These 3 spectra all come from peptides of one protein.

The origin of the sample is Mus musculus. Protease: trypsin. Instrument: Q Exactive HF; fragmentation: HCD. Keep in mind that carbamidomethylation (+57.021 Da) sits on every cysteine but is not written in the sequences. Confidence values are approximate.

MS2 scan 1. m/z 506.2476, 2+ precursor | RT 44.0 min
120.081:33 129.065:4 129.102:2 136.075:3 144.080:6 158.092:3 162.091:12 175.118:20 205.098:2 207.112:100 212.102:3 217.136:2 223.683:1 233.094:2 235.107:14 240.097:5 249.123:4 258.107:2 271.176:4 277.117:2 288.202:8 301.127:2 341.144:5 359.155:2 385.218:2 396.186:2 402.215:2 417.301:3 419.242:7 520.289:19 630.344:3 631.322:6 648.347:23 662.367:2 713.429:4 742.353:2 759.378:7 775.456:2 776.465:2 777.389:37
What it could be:
- SFEQTMLR	confident
Fragment matches: 120.081 is Imm-F; 158.092 is y(1)-NH3; 175.118 is y(1); 205.098 is int. TM-CO; 207.112 is a(2); 233.094 is int. TM; 235.107 is b(2); 240.097 is int. EQ-H2O; 249.123 is int. FE-CO; 258.107 is int. EQ; 271.176 is y(2)-NH3; 277.117 is int. FE; 288.202 is y(2); 341.144 is int. EQT-H2O; 359.155 is int. EQT; 402.215 is y(3)-NH3; 419.242 is y(3); 520.289 is y(4); 631.322 is y(5)-NH3; 648.347 is y(5); 759.378 is y(6)-H2O; 777.389 is y(6)

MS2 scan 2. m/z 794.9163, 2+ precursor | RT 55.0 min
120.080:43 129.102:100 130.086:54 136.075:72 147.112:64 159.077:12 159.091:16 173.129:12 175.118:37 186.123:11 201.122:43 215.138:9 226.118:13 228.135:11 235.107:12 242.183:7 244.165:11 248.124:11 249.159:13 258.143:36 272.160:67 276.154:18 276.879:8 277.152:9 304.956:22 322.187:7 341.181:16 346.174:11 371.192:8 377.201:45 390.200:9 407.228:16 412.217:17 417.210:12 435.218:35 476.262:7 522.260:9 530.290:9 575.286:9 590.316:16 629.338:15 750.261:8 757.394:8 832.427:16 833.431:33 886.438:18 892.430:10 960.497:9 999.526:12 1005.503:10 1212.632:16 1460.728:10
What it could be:
- KGGSWIQEINVTEK	confident
Fragment matches: 129.102 is y(1)-H2O; 130.086 is y(1)-NH3; 147.112 is y(1); 159.091 is Imm-W; 186.123 is b(2); 226.118 is b(3)-NH3; 258.143 is y(2)-H2O; 276.154 is y(2); 371.192 is int. IQE; 377.201 is y(3); 590.316 is y(5); 629.338 is b(6); 757.394 is b(7); 886.438 is b(8); 960.497 is y(8); 999.526 is b(9); 1212.632 is b(11); 1460.728 is y(13)

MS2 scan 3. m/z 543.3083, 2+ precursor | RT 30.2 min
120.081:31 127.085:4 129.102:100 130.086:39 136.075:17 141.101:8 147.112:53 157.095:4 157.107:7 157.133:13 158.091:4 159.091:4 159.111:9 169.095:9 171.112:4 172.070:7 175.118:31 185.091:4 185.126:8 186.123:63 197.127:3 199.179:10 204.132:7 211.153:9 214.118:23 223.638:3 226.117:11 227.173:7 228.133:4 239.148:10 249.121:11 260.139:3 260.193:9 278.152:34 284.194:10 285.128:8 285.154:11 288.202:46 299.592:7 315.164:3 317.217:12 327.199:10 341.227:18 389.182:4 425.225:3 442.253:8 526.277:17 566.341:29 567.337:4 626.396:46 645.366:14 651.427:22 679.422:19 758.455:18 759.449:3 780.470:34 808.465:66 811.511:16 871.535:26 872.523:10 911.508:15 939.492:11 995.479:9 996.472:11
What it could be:
- AIRPQIEMK	confident
Fragment matches: 129.102 is y(1)-H2O; 130.086 is y(1)-NH3; 147.112 is y(1); 157.133 is a(2); 185.126 is b(2); 260.139 is y(2)-H2O; 278.152 is y(2); 341.227 is b(3); 389.182 is y(3)-H2O; 566.341 is b(5); 651.427 is a(6); 679.422 is b(6); 780.470 is a(7); 808.465 is b(7); 911.508 is a(8); 939.492 is b(8)

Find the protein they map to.
DNA-dependent protein kinase catalytic subunit (Prkdc, P97313).